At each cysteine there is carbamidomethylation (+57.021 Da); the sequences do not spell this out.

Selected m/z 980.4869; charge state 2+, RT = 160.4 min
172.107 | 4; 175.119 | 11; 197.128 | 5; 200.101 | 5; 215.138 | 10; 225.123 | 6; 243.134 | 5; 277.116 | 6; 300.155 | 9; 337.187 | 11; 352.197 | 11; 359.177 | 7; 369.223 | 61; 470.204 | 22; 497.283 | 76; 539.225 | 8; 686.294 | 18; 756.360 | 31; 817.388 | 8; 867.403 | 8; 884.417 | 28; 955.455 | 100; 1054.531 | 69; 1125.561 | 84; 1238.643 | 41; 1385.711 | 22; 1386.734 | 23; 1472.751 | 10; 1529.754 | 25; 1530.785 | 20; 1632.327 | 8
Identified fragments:
* 175.119 = y1 +R
* 369.223 = y3 +PP
* 497.283 = y4 +Q
* 756.360 = y7 +GSD
* 884.417 = y8 +Q
* 955.455 = y9 +A
* 1054.531 = y10 +V
* 1125.561 = y11 +A
* 1238.643 = y12 +L
* 1385.711 = y13 +F
* 1472.751 = y14 +S
* 1529.754 = y15 +G
* 243.134 = b2 +EL
* 300.155 = b3 +G
* 352.197 = y3-NH3
* 867.403 = y8-NH3
* 225.123 = b2-H2O
* 470.204 = b5-H2O
* 817.388 = b8-H2O
* 215.138 = a2
* 172.107 = int AQ-CO
* 200.101 = int AQ
Peptide call: ELGMGSFLAVAQGSDQPPR
Probability correct: 0.99
Elemental formula: C84H134N24O28S; Calculated mass: 1958.9520 Da; Precursor mass error: +3.7 ppm; Share of listed intensity explained: 86%; Cleavages seen: 14 of 18; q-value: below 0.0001; Order taken from the database: E1-L2, G13-D15

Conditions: The biological source of the sample is Pseudomonas aeruginosa PAO1. Recorded for this sample: material: cells; medium: M9 minimal medium; time: 16 h (mid-log phase). Proteins were cut into peptides with trypsin. Instrument: Q Exactive.